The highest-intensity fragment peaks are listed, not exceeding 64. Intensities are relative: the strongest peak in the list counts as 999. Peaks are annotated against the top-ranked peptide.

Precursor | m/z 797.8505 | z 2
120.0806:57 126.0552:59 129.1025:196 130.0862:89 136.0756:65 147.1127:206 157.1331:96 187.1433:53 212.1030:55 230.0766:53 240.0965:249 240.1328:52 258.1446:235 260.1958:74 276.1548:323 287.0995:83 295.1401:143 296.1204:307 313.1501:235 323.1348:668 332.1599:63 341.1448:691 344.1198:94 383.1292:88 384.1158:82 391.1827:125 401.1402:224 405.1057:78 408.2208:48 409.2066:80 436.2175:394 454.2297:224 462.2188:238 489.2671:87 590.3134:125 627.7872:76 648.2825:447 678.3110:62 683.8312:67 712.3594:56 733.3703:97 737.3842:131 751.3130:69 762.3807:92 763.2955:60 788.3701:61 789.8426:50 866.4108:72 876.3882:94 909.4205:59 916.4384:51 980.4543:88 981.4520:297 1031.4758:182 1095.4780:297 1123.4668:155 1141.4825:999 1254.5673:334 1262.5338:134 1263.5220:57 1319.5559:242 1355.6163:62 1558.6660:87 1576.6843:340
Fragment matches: y1 +K = 147.11; y2 +I = 260.20; y5 +GGD = 489.27; y7 +LC[Carbamidomethyl] = 762.38; y8 +M[Oxidation] = 909.42; y9 +A = 980.45; y10 +D = 1095.48; b2 +[Formyl]-SN = 230.08; b3 +G = 287.10; b4 +G = 344.12; b5 +G = 401.14; y1-H2O = 129.10; y1-NH3 = 130.09; y10-CH4SO = 1031.48; b5-H2O = 383.13; b5-NH3 = 384.12
Possible identities:
- [Formyl]-SNGGGVDAM[Oxidation]LC[Carbamidomethyl]GGDIK 0.55
- S[Formyl]NGGGVDAM[Oxidation]LC[Carbamidomethyl]GGDIK 0.30

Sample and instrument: organism=Arabidopsis thaliana. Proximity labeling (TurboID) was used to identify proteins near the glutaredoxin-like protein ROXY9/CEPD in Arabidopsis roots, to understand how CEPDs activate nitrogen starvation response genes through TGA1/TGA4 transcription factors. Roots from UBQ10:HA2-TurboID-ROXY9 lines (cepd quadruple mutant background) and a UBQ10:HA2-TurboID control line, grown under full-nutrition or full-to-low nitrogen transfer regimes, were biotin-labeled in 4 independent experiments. Proteolysis: trypsin. Recorded on Q Exactive HF. Fragment peaks have been charge-reduced to 1+ wherever their charge could be determined.